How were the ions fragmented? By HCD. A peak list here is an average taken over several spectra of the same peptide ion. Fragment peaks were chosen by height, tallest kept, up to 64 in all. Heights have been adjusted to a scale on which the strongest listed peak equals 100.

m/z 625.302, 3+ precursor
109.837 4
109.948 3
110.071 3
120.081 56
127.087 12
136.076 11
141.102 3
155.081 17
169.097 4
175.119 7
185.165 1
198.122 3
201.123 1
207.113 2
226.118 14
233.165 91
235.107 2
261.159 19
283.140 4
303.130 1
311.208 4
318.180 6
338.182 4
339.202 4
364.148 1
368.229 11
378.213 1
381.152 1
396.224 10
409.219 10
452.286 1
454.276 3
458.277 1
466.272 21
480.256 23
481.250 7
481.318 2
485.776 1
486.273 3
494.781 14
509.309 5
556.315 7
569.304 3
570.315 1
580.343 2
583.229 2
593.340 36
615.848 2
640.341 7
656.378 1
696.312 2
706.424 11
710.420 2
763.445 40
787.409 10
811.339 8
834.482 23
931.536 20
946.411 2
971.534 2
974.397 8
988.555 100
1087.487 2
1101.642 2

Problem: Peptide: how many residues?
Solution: 16 residues.

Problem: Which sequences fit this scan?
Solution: DMQHALDYLFADGHLK - secure

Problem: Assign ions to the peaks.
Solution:
y4: 454.276
y5: 569.304
y6: 640.341
y7: 787.409
b5: 583.229
b6: 696.312
b7: 811.339
b8: 974.397
b9: 1087.487
a8: 946.411
H immonium: 110.071
F immonium: 120.081
Y immonium: 136.076
y5 13C: 570.315

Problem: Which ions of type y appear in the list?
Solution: y4, y5, y6 and y7.

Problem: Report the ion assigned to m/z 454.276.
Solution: Identity of m/z 454.276: y4 - the last 4 residues (GHLK), charge 1+.

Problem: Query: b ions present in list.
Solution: b5, b6, b7, b8 and b9.